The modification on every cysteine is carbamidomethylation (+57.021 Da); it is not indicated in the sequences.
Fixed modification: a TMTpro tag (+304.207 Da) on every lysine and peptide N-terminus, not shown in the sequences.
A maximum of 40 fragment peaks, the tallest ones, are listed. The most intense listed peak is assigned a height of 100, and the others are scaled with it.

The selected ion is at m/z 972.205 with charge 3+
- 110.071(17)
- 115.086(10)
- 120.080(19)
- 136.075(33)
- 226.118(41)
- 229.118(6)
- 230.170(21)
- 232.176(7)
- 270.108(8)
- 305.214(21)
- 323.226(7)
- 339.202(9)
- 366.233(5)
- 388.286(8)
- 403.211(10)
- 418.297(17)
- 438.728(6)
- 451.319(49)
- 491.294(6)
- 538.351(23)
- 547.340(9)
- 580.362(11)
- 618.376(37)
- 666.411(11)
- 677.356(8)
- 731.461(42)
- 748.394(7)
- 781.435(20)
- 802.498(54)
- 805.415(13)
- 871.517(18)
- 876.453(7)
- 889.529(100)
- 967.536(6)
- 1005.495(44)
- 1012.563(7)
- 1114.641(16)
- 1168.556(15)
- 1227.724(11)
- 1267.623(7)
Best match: LEALASPQIVASFTSQSVDQSK
ID confidence: 99%
Monoisotopic mass: 2913.5944 Da
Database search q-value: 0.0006
Protein: Conserved oligomeric Golgi complex subunit 7 (Cog7, A0A0R4J0Q9)
Taxon: Mus musculus
Observed mass: 2913.593 Da
Peak identities: [(451.319, "y1 +K"), (538.351, "y2 +S"), (666.411, "y3 +Q"), (781.435, "y4 +D"), (967.536, "y6 +SV"), (418.297, "b1 +L"), (547.340, "b2 +E"), (618.376, "b3 +A"), (731.461, "b4 +L"), (802.498, "b5 +A"), (889.529, "b6 +S"), (1114.641, "b8 +PQ"), (1227.724, "b9 +I"), (871.517, "b6-18"), (226.118, "int. PQ"), (339.202, "int. PQI"), (120.080, "imm(F)"), (305.214, "cleaved tag")]

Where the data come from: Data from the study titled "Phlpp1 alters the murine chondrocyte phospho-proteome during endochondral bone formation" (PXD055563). This sample is of Mus musculus origin. Recorded for this sample: material: chondrocytes; extract: total protein (unenriched); fraction: 02. The digesting enzyme was trypsin. Measurements were performed with Orbitrap Fusion Lumos as the instrument.